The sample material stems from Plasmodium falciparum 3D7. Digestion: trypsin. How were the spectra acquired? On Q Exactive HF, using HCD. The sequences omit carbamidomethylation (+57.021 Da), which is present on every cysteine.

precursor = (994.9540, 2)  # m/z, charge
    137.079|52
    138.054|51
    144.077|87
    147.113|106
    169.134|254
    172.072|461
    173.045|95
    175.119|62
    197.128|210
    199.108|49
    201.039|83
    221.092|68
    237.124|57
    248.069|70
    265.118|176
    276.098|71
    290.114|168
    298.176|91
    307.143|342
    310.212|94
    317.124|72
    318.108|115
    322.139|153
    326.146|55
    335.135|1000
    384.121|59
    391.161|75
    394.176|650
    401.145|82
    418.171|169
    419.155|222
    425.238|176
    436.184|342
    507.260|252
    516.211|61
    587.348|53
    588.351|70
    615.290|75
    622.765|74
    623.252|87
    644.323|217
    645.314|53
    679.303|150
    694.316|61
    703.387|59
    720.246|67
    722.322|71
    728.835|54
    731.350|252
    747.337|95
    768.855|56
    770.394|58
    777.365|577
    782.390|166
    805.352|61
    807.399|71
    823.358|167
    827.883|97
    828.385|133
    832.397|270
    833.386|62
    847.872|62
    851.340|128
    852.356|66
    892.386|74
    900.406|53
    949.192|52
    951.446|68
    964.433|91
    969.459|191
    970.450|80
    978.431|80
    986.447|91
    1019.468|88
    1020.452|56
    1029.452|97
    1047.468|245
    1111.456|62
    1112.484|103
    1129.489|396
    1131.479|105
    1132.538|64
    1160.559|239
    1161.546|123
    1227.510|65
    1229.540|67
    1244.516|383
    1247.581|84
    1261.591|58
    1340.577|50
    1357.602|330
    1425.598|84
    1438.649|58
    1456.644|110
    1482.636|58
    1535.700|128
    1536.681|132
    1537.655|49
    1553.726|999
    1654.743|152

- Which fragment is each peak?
  147.113 y1 +K, 307.143 y2 +C, 394.176 y3 +S, 507.260 y4 +I, 644.323 y5 +H, 731.350 y6 +S, 832.397 y7 +T, 969.459 y8 +H, 1129.489 y9 +C, 1244.516 y10 +D, 622.765 y10++, 1357.602 y11 +L, 679.303 y11++, 728.835 y12++ +V, 1553.726 y13 +P, 777.365 y13++, 827.883 y14++ +T, 172.072 b2 +NG, 335.135 b3 +Y, 436.184 b4 +T, 1020.452 b9, 1482.636 b13, 290.114 y2-NH3, 951.446 y8-H2O, 1340.577 y11-NH3, 1438.649 y12-H2O, 1535.700 y13-H2O, 1536.681 y13-NH3, 768.855 y13-NH3++, 900.406 y15-H2O++, 317.124 b3-H2O, 318.108 b3-NH3, 418.171 b4-H2O, 419.155 b4-NH3, 516.211 b5-NH3, 144.077 a2, 986.447 precursor-NH3++, 169.134 int. PV-CO, 197.128 int. PV, 199.108 int. TP, 221.092 int. GY, 237.124 int. YT-CO, 248.069 int. SC, 265.118 int. YT, 298.176 int. TPV, 310.212 int. PVL, 322.139 int. GYT, 326.146 int. HTS, 425.238 int. PVLD, 828.385 y14++ isotope

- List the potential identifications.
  {"NGYTPVLDCHTSHISCK": "99%"}

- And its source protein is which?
  Elongation factor 1-alpha (PF3D7_1357000, Q8I0P6), residues 341 to 357.

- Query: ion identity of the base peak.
  Identity of m/z 335.135: b3 - the first 3 residues (NGY), charge 1+.

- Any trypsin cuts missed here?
  The peptide contains none.

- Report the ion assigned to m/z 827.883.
  mz=827.883; ion=y14++; description=the last 14 residues (TPVLDCHTSHISCK), charge 2+